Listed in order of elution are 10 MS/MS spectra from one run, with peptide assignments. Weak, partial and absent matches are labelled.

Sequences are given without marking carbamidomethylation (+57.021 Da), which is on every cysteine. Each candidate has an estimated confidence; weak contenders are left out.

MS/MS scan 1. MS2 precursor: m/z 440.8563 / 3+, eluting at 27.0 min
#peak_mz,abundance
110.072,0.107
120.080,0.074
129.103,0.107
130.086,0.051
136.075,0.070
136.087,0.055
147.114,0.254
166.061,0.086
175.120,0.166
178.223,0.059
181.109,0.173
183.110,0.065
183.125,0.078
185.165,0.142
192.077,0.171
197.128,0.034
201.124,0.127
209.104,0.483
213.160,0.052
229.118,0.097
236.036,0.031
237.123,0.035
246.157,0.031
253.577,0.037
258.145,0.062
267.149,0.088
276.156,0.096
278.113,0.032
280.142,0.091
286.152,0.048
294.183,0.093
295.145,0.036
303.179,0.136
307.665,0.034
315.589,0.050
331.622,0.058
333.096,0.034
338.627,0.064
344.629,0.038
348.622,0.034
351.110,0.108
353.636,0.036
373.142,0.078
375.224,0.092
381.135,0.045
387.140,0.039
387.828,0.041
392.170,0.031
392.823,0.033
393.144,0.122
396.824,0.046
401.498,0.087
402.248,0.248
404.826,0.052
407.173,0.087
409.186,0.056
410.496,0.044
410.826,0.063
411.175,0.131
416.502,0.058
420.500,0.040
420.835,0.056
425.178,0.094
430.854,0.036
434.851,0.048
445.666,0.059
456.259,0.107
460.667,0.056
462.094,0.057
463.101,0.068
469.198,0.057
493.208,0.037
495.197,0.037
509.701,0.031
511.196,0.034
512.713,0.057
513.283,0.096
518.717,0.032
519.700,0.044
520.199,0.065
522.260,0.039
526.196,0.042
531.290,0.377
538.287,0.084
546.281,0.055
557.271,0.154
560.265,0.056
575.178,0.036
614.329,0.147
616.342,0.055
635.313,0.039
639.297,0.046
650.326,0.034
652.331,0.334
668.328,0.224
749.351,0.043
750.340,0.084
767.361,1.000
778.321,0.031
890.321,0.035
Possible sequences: {"AHAELSQEVQR and an iron(III) ion in place of three protons (+52.911 Da), position not fixed by the fragments": "strong"}
Fragment annotation: y1 (175.120), y2 (303.179), y3 (402.248), y4 (531.290), b2 (209.104), b3 (280.142), b4 (462.094), b5 (575.178), b9^2 (509.701), y2-NH3 (286.152), y4-H2O (513.283), a2 (181.109), p-H2O^3 (434.851), imm H (110.072)

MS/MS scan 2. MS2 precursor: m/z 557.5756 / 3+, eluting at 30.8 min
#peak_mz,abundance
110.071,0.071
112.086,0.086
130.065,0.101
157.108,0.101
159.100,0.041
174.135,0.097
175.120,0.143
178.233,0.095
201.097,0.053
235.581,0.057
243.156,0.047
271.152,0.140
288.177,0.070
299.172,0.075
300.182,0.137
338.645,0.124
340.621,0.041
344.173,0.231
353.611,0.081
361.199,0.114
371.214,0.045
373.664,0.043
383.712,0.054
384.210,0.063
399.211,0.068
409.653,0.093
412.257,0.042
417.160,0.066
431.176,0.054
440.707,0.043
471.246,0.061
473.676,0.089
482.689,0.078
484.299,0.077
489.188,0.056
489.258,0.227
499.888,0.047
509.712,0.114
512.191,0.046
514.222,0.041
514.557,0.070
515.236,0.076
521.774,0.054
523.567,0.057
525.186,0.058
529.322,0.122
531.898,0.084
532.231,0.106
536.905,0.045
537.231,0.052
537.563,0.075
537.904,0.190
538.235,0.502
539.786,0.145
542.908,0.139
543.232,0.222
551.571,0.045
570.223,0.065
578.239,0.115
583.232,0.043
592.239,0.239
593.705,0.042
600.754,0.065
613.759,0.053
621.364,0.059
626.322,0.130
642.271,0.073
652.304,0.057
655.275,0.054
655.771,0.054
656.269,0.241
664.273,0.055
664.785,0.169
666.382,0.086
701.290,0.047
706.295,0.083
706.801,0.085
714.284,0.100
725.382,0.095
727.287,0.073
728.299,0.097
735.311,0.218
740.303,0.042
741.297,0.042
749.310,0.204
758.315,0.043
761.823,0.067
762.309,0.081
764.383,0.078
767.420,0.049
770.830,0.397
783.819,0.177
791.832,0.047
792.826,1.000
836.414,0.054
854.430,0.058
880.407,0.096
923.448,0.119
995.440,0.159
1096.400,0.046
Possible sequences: {"RNQLHDEVHQWR, carrying an iron(III) ion in place of three protons (+52.911 Da) at an undetermined site": "strong"}
Taxon: Mus musculus
Fragment annotation: y1 (175.120), y2 (361.199), y3 (489.258), y4 (626.322), y5 (725.382), y6 (854.430), b2 (271.152), b3 (399.211), b7^2 (473.676), b10^2 (655.771), y1-H2O (157.108), y2-NH3 (344.173), y3-H2O (471.246), y6-H2O (836.414), a2 (243.156), a3 (371.214), p-H2O^3 (551.571), imm H (110.071), imm R-NH3 (112.086)

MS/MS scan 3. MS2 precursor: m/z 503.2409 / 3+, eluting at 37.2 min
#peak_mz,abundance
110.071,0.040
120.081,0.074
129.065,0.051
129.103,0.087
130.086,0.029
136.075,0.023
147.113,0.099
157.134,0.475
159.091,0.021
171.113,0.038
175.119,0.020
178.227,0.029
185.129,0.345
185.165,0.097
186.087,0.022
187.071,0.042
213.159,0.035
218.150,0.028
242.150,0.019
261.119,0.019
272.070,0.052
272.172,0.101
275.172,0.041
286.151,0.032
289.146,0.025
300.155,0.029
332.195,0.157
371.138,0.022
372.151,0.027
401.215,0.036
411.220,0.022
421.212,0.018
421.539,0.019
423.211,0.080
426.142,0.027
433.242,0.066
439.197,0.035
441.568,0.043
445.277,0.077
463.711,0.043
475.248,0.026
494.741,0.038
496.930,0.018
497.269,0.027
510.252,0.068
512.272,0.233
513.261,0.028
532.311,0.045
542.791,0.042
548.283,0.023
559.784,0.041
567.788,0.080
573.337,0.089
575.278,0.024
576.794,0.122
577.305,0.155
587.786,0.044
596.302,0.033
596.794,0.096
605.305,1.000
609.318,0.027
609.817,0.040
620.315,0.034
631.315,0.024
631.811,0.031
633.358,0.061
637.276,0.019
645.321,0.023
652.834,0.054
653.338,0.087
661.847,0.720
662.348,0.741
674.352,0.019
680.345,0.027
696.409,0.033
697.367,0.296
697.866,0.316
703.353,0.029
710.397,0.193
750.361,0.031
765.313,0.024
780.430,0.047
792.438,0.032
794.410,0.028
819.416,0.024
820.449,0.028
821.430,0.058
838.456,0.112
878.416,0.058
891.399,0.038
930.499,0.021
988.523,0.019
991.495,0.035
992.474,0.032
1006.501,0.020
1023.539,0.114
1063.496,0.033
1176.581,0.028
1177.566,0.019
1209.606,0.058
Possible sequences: {"ECVVKDNNFEPR picked at isotope +1": "strong"}
Mods: only the fixed ones | Calculated monoisotopic mass: 1505.6933 Da | Taxon: Mus musculus | Residues whose order the peaks leave open: E1-C2, D6-N8
Fragment annotation: y1 (175.119), y2 (272.172), y3 (401.215), y4 (548.283), y7 (891.399), y8^2 (510.252), y9^2 (559.784), y10^2 (609.318), b2-H2O (272.070), b3-H2O (371.138), imm F (120.081), y10^2 13C (609.817)

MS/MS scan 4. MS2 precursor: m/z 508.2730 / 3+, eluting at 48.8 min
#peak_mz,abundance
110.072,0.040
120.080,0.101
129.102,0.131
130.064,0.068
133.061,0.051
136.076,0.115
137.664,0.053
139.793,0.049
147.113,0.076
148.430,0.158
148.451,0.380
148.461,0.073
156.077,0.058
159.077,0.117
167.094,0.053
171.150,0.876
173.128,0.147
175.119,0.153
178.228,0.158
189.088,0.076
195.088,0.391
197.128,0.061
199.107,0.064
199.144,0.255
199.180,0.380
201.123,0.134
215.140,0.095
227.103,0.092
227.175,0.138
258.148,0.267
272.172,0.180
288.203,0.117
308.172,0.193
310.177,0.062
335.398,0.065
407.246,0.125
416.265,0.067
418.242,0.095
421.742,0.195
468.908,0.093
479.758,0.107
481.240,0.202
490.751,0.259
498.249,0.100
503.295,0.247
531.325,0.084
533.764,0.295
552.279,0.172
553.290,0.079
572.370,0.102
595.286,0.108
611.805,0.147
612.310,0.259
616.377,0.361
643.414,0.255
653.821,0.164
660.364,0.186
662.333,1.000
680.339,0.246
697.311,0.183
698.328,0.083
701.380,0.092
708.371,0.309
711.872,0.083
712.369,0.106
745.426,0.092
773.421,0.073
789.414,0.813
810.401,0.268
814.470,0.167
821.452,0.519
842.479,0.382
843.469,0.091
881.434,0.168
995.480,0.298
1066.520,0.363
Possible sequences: {"SPPQAAQPELSLQR picked at isotope +1": "very strong"}
Mods: none | Calculated monoisotopic mass: 1520.7947 Da | Taxon: Mus musculus | Residues whose order the peaks leave open: S1-A5, L12-Q13
Fragment annotation: y1 (175.119), y3 (416.265), y4 (503.295), y5 (616.377), y6 (745.426), y7 (842.479), y7^2 (421.742), b5 (481.240), b6 (552.279), b7 (680.339), y12-H2O^2 (660.364), b7-H2O (662.333)

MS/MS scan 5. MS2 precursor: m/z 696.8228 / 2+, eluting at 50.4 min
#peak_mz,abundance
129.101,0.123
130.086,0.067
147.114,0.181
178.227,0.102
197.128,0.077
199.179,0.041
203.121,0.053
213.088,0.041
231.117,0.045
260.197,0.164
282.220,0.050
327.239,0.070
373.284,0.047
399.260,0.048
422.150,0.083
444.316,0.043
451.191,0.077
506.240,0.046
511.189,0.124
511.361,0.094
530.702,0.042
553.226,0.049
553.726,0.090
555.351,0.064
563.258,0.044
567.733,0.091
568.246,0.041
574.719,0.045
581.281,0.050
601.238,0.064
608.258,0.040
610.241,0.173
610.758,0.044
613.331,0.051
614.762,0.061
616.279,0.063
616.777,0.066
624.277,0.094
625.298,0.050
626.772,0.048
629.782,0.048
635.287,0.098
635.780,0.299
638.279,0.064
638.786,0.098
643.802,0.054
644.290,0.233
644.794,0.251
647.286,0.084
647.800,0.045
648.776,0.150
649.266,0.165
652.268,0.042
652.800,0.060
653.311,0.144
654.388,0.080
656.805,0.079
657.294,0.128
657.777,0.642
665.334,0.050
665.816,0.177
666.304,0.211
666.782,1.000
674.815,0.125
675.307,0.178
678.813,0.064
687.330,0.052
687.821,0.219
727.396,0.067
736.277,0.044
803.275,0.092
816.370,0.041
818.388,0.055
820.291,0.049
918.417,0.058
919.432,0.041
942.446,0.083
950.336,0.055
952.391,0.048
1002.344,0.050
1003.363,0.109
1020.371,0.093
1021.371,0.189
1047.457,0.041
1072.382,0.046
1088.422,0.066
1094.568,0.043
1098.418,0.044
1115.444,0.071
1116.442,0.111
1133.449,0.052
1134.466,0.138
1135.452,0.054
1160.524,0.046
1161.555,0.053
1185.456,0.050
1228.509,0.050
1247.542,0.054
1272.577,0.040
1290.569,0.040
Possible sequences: {"VPINDGNGEAILK plus an iron(III) ion in place of three protons (+52.911 Da), site not determined": "strong"}
Taxon: Bos taurus
Fragment annotation: y1 (147.114), y2 (260.197), y3 (373.284), y4 (444.316), y12^2 (647.286), b2 (197.128), b8 (820.291), b10 (1020.371), b11 (1133.449), y1-H2O (129.101), y1-NH3 (130.086), y5-H2O (555.351), y7-NH3 (727.396), y12-H2O^2 (638.279), y12-NH3^2 (638.786), b10-H2O (1002.344), b11-H2O (1115.444), b11-NH3 (1116.442), b12-H2O (1228.509), a3 (282.220), p-H2O^2 (687.821)

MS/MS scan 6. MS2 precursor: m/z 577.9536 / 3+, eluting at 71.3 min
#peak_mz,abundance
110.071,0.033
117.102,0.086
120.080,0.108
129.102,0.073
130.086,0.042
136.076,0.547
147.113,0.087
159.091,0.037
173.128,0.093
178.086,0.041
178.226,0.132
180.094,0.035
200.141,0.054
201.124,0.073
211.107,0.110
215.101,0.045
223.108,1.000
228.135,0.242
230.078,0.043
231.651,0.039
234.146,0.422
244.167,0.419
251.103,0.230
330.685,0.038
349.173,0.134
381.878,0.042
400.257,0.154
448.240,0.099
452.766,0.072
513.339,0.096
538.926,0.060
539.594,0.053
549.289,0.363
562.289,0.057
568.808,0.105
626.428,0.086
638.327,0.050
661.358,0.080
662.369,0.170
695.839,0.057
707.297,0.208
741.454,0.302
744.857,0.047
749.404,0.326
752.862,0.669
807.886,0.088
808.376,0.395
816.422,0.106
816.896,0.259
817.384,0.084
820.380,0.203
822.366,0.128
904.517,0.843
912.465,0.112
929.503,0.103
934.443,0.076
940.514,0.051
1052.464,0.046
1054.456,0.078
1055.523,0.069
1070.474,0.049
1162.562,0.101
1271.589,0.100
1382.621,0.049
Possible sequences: {"VQNDIDIYSLTVDSK with a sodium ion in place of a proton (+21.982 Da) (unlocalised)": "strong"}
Taxon: Bos taurus
Fragment annotation: y1 (147.113), y2 (234.146), y3 (349.173), y4 (448.240), y5 (549.289), y6 (662.369), y7 (749.404), y8 (912.465), y10 (1162.562), y11^2 (638.327), y12^2 (695.839), y13^2 (752.862), y14^2 (816.896), b2 (228.135), b6 (707.297), b7 (820.380), b9 (1070.474), y1-H2O (129.102), y1-NH3 (130.086), y14-H2O^2 (807.886), y14-NH3^2 (808.376), b2-NH3 (211.107), b9-H2O (1052.464), a2 (200.141), internal SL-CO (173.128), internal SL (201.124), internal VD (215.101), internal YS-CO (223.108), internal ND (230.078), internal YS (251.103), imm Y (136.076)

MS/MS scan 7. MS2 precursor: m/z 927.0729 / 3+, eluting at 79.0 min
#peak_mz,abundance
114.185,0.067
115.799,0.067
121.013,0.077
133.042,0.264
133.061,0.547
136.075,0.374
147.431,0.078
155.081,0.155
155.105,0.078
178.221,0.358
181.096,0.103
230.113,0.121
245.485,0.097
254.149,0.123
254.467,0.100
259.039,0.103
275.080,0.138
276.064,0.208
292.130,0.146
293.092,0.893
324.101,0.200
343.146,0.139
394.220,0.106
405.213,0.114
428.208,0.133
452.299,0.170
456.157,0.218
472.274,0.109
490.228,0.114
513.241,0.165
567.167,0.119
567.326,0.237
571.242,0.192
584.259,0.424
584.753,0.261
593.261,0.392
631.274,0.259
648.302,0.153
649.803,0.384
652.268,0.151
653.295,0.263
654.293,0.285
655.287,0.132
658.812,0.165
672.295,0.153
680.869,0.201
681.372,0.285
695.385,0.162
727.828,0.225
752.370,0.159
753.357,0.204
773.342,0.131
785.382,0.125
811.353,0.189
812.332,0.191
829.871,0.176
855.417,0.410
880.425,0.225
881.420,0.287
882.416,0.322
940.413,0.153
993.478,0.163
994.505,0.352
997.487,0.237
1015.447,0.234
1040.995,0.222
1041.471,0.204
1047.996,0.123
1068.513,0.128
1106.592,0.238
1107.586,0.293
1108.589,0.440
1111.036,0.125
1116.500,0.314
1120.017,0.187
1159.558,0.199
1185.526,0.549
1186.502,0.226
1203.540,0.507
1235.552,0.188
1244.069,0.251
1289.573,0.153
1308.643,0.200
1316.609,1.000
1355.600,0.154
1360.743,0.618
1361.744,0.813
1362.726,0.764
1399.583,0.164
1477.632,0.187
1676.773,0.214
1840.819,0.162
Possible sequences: {"[Delta:H(2)C(2)]-RGIVDQCCTSICSLYQLENYCN": "moderate"}
Fragment annotation: y1 (133.061), y2 (293.092), y3 (456.157), y6 (812.332), b4 (452.299), b5 (567.326), b6 (695.385), b7 (855.417), b7^2 (428.208), b8 (1015.447), b9 (1116.500), b10 (1203.540), b11 (1316.609), b11^2 (658.812), b14 (1676.773), b17^2 (1040.995), b20^2 (1244.069), y2-H2O (275.080), y2-NH3 (276.064), b10-H2O (1185.526), b10-NH3 (1186.502), b10-H2O^2 (593.261), b11-H2O^2 (649.803), b13-H2O^2 (773.342), b14-H2O^2 (829.871), b20-NH3^2 (1235.552), internal LYQ (405.213), imm C(cam) (133.042), imm Y (136.075)

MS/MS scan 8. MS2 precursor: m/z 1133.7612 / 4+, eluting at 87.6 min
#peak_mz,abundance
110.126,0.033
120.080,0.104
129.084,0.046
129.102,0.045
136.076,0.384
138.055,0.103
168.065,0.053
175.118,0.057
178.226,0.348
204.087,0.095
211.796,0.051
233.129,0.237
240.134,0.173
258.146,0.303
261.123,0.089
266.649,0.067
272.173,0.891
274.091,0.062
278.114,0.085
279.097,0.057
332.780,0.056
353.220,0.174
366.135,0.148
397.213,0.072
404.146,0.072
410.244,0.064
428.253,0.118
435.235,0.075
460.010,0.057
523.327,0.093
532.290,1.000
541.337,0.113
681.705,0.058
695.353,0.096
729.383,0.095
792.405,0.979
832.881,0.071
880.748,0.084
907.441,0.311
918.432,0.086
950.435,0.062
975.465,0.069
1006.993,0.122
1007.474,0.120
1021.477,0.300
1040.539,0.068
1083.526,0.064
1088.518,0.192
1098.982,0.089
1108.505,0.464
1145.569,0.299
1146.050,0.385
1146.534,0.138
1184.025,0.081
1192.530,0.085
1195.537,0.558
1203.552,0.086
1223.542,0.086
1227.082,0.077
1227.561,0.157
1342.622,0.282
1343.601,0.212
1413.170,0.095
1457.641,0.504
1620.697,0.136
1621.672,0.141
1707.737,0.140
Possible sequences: {"GVTIGIM[Oxidation]DDGIDYLHPDLAYNYNADASYDFSSNDPYPYPR picked at isotope +1": "strong"}
Mods: oxidation on M7 | Calculated monoisotopic mass: 4529.9910 Da | Taxon: Mus musculus | Residues whose order the peaks leave open: G1-T3, I4-G5, M7-D9, G10-I11, Y13-A19, Y20-Y22, N23-A26
Fragment annotation: y1 (175.118), y2 (272.173), y3 (435.235), y4 (532.290), y4^2 (266.649), y5 (695.353), y6 (792.405), y7 (907.441), y8 (1021.477), y9 (1108.505), y10 (1195.537), y11 (1342.622), y12 (1457.641), y13 (1620.697), y14 (1707.737), b3 (258.146), b5 (428.253), b6 (541.337), b9 (918.432), b11 (1088.518), b12 (1203.552), b19^2 (1006.993), b22^2 (1227.082), b3-H2O (240.134), b4-H2O (353.220), b5-H2O (410.244), b6-H2O (523.327), a2 (129.102), internal PY-CO (233.129), internal PY (261.123), internal YN (278.114), internal DY (279.097), internal PDLA (397.213), imm F (120.080), imm Y (136.076)

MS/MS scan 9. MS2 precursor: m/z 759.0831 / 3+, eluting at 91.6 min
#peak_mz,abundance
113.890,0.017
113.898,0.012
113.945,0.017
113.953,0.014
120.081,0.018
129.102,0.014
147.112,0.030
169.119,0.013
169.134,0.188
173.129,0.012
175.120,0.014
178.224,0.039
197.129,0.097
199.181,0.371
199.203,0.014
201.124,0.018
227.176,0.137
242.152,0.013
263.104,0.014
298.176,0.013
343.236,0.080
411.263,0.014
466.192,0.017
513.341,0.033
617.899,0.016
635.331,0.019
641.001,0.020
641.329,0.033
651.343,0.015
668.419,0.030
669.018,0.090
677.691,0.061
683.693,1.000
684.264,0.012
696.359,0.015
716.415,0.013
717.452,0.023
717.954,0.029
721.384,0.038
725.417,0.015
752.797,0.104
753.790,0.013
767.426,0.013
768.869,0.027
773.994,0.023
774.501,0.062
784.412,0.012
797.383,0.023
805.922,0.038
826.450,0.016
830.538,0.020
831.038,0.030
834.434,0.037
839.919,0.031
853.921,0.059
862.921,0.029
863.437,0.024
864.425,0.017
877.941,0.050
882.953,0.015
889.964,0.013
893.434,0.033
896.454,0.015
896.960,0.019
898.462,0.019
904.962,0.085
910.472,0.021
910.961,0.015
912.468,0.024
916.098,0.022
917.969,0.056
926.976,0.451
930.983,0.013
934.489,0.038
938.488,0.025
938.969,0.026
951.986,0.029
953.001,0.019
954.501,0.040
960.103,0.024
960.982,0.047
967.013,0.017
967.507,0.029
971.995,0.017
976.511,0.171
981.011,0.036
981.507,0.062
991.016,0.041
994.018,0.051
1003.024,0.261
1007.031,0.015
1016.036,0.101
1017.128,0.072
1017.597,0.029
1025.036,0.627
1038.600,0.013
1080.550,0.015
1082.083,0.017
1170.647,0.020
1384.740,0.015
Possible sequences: none found

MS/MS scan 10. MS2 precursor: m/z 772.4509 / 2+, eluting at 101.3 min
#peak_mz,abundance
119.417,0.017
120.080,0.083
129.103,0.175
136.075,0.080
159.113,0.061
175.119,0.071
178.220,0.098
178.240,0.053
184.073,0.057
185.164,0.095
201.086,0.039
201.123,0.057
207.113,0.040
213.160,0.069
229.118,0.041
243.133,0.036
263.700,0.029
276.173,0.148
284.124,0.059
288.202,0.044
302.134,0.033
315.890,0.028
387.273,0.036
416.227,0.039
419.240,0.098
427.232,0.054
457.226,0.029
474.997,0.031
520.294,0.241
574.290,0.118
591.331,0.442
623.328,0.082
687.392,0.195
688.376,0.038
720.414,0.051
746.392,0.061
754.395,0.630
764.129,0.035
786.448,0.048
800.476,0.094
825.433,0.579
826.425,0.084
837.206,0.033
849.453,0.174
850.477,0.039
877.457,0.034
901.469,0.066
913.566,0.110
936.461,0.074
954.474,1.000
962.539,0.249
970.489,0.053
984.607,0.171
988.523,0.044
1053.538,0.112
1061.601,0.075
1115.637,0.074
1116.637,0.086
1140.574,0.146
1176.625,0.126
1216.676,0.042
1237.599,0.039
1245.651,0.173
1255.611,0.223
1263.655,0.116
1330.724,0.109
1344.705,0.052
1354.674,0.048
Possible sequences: {"IVNTMALIWNVLR picked at isotope +1": "weak", "IVNTMALLWNVLR picked at isotope +1": "very weak"}
I/L variants: identical fragment masses.
Fragment annotation (top candidate): y1 (175.119), y2 (288.202), y3 (387.273), y5 (687.392), y6 (800.476), y7 (913.566), y8 (984.607), y9 (1115.637), y10 (1216.676), y11 (1330.724), b2 (213.160), a2 (185.164), y9 13C (1116.637)

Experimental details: The biological material was derived from Mus musculus. The enzyme used for digestion was trypsin. For these measurements the instrument was Orbitrap Fusion Lumos and fragmentation was done by HCD.